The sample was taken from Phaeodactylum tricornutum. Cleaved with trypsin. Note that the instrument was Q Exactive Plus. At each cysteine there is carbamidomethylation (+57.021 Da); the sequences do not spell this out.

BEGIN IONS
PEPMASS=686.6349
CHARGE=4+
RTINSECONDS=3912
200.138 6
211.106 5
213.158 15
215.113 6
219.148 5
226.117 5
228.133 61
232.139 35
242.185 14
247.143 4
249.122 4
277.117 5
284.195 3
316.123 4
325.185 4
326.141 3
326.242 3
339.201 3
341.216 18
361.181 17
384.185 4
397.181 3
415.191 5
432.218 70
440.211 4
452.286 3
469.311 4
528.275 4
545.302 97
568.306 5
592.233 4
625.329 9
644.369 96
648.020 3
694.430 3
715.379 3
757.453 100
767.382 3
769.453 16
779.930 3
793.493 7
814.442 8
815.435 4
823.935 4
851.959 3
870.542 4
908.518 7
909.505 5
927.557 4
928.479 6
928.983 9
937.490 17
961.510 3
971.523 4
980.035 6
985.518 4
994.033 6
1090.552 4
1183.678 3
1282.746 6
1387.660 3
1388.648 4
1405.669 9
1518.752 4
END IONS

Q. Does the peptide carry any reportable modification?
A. None.

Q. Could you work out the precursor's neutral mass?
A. Result 2742.510 Da; calc: (m/z − 1.00728) × 4.

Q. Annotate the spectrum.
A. y2 = 232.139 | y3 = 361.181 | y4 = 432.218 | y5 = 545.302 | y6 = 644.369 | y7 = 757.453 | y8 = 870.542 | y9 = 927.557 | b2 = 228.133 | b3 = 341.216 | b4 = 469.311 | b7 = 793.493 | b8 = 908.518 | b10 = 1183.678 | b11 = 1282.746 | b13^2+ = 779.930 | b15^2+ = 851.959 | b15^3+ = 568.306 | b17^2+ = 937.490 | b17^3+ = 625.329 | b18^2+ = 994.033 | y2-NH3 = 215.113 | y4-NH3 = 415.191 | y5-NH3 = 528.275 | b2-NH3 = 211.106 | b4-NH3 = 452.286 | b6-NH3^2+ = 339.201 | b14-H2O^2+ = 814.442 | b17-H2O^2+ = 928.479 | b17-NH3^2+ = 928.983 | b18-NH3^2+ = 985.518 | a2 = 200.138 | int. IV = 213.158 | int. FV-CO = 219.148 | int. PQ = 226.117 | int. IK = 242.185 | int. FV = 247.143 | int. FE-CO = 249.122 | int. FE = 277.117 | int. GII = 284.195 | int. SGNG = 316.123 | int. PQV = 325.185 | int. IIV = 326.242 | int. PQVD = 440.211 | int. PQVDKF = 715.379

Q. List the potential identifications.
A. INIKPQVDKFVFESGNGIIVLAEGR
Assignment confidence: 99%
Other candidates: n/a